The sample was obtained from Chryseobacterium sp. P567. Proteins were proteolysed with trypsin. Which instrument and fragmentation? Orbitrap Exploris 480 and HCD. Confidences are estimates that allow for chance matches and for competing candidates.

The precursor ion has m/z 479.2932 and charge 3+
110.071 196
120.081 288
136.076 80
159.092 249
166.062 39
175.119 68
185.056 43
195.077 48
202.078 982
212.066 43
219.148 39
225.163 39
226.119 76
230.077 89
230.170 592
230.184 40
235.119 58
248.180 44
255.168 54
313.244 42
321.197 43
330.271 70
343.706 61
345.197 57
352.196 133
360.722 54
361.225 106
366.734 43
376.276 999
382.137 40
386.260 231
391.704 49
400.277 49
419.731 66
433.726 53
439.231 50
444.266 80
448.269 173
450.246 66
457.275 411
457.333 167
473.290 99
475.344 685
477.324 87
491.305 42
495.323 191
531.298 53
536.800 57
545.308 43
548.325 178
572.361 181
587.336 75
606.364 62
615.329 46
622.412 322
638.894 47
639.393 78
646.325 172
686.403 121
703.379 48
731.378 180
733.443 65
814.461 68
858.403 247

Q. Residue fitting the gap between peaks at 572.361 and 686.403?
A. Gap of 114.042 observed, consistent with residue mass 114.043 for asparagine (N).

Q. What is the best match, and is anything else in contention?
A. VK(tmt)DNQFVK(tmt) [very high]

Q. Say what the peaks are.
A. 120.081 -> imm. F; 230.170 -> intact tag; 343.706 -> b4^2; 376.276 -> y1; 457.333 -> b2; 473.290 -> precursor-H2O^3; 475.344 -> y2; 572.361 -> b3; 587.336 -> internal K(tmt)DN; 622.412 -> y3; 686.403 -> b4; 733.443 -> y4-NH3; 814.461 -> b5